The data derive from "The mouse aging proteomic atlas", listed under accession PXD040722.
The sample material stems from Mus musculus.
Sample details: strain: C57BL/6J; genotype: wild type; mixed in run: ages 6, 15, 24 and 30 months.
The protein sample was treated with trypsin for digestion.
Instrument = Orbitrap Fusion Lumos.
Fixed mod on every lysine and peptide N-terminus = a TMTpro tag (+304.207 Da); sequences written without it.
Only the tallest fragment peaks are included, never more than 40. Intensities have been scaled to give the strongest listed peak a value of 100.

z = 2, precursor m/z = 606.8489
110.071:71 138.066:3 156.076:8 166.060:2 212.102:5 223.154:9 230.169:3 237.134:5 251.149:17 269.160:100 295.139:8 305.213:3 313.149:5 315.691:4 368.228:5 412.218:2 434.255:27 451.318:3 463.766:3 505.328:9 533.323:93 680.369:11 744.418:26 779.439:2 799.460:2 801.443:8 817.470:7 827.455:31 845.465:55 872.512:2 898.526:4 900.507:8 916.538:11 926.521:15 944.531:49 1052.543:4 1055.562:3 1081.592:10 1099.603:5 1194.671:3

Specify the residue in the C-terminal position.
Leucine or isoleucine [L/I].

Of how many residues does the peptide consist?
Residue count: 8.

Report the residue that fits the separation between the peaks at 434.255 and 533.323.
Measured gap 99.068 versus residue mass 99.068: a match to valine (V).

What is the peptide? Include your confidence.
EVPNTVHL
Conf.: confident, 99%

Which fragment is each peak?
110.07: imm. H, 212.10: int PN, 237.13: int VH, 251.15: y2-H2O, 269.16: y2, 295.14: int PNT-H2O, 305.21: whole tag, 313.15: int PNT, 368.23: y3, 412.22: int VPNT, 434.26: b1, 505.33: a2, 533.32: b2, 680.37: y6, 744.42: b4, 779.44: y7, 817.47: a5, 827.46: b5-H2O, 845.47: b5, 916.54: a6, 926.52: b6-H2O, 944.53: b6, 1081.59: b7

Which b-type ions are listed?
b1, b2, b4, b5, b6 and b7.

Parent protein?
NADH dehydrogenase [ubiquinone] 1 alpha subcomplex subunit 6 (Ndufa6, Q9CQZ5), residues 45 to 52.

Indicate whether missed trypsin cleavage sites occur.
There are none.

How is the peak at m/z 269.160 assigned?
What appears at m/z 269.160 is y2, namely the last 2 residues (HL), charge 1+.